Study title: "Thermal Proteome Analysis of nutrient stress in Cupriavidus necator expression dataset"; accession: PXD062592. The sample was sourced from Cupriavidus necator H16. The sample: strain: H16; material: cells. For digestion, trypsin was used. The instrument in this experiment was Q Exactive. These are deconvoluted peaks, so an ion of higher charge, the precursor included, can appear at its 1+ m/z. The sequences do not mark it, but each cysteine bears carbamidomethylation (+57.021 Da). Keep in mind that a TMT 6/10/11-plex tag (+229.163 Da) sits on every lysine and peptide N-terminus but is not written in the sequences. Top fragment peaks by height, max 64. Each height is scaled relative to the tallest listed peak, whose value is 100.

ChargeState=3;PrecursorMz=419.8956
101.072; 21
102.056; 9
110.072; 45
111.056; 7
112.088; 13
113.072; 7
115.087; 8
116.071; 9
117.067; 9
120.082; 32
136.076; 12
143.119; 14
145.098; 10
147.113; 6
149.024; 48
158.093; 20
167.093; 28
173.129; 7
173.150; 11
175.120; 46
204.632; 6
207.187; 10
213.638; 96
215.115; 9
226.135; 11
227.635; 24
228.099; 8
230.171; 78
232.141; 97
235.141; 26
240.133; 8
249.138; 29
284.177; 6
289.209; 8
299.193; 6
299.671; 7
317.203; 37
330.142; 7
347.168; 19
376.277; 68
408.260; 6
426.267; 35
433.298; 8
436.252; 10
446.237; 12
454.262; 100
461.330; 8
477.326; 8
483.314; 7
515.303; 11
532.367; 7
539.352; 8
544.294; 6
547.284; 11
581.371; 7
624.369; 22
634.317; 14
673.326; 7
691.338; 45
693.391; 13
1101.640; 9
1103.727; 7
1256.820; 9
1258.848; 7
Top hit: SHLGSTVDGR, very high
PTMs: only the fixed ones | Chemical formula: C49[13C]4H89N16[15N]O18 | Theoretical neutral mass: 1256.6676 Da | Explained intensity: 53% | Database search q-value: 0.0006 | Protein: Zinc-carboxypeptidase (H16_A1107, Q0KCM3) | Organism: Cupriavidus necator | Precursor neutral mass: 1256.665 Da
Matched peaks:
101.072; 21 ?
102.056; 9 ?
110.072; 45 immonium H
111.056; 7 ?
112.088; 13 immonium R-NH3
113.072; 7 ?
115.087; 8 ?
116.071; 9 ?
117.067; 9 ?
120.082; 32 ?
136.076; 12 ?
143.119; 14 ?
145.098; 10 ?
147.113; 6 ?
149.024; 48 ?
158.093; 20 y1-NH3
167.093; 28 ?
173.129; 7 ?
173.150; 11 ?
175.120; 46 y1
204.632; 6 ?
207.187; 10 ?
213.638; 96 ?
215.115; 9 y2-NH3
226.135; 11 ?
227.635; 24 b2^2
228.099; 8 ?
230.171; 78 tag ion
232.141; 97 y2
235.141; 26 ?
240.133; 8 ?
249.138; 29 ?
284.177; 6 b3^2
289.209; 8 a1
299.193; 6 ?
299.671; 7 ?
317.203; 37 b1
330.142; 7 y3-NH3
347.168; 19 y3
376.277; 68 ?
408.260; 6 ?
426.267; 35 a2
433.298; 8 ?
436.252; 10 b2-H2O
446.237; 12 y4
454.262; 100 b2
461.330; 8 ?
477.326; 8 ?
483.314; 7 ?
515.303; 11 ?
532.367; 7 ?
539.352; 8 a3
544.294; 6 ?
547.284; 11 y5
581.371; 7 ?
624.369; 22 b4
634.317; 14 y6
673.326; 7 y7-H2O
691.338; 45 y7
693.391; 13 b5-H2O
1101.640; 9 ?
1103.727; 7 ?
1256.820; 9 ?
1258.848; 7 ?